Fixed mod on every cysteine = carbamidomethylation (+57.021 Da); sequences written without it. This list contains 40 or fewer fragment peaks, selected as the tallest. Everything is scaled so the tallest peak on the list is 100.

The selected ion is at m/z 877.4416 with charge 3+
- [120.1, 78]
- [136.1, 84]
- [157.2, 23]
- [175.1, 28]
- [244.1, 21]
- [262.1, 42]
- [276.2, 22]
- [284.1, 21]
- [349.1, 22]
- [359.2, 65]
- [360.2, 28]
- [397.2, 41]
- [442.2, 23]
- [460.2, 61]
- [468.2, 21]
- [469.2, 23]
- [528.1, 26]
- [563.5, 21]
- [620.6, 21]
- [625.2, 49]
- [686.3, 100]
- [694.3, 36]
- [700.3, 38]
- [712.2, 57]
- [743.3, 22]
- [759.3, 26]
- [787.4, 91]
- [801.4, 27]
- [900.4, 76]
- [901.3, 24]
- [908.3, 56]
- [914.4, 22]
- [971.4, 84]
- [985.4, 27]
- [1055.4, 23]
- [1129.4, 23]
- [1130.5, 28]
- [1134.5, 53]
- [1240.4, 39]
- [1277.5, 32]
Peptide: DHDTGVSPVFAGGIE[Methyl]YAITPEIATR
Est. probability: 0.85
Modified residues: methylation on E15
Calculated monoisotopic mass: 2629.3024 Da
Explained intensity: 67%
Precursor neutral mass: 2629.303 Da
Order not shown by the fragments: D1-T4, G5-V6, P8-V9, P20-E21, I22-A23
Ions assigned:
- [120.1, 78] <immonium F>
- [136.1, 84] <immonium Y>
- [157.2, 23] <?>
- [175.1, 28] <y1>
- [244.1, 21] <?>
- [262.1, 42] <?>
- [276.2, 22] <y2>
- [284.1, 21] <?>
- [349.1, 22] <?>
- [359.2, 65] <?>
- [360.2, 28] <?>
- [397.2, 41] <?>
- [442.2, 23] <y4-H2O>
- [460.2, 61] <y4>
- [468.2, 21] <?>
- [469.2, 23] <b4>
- [528.1, 26] <b10(2+)>
- [563.5, 21] <b11(2+)>
- [620.6, 21] <b13(2+)>
- [625.2, 49] <b6>
- [686.3, 100] <y6>
- [694.3, 36] <?>
- [700.3, 38] <?>
- [712.2, 57] <b7>
- [743.3, 22] <?>
- [759.3, 26] <?>
- [787.4, 91] <y7>
- [801.4, 27] <?>
- [900.4, 76] <y8>
- [901.3, 24] <y8 13C>
- [908.3, 56] <b9>
- [914.4, 22] <?>
- [971.4, 84] <y9>
- [985.4, 27] <?>
- [1055.4, 23] <b10>
- [1129.4, 23] <?>
- [1130.5, 28] <?>
- [1134.5, 53] <y10>
- [1240.4, 39] <b13>
- [1277.5, 32] <y11>

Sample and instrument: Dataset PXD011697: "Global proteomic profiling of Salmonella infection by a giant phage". Sample from Salmonella phage SPN3US. The protease used was trypsin. Instrument | Orbitrap Fusion Lumos. Fragment m/z values are accurate only to about 0.5.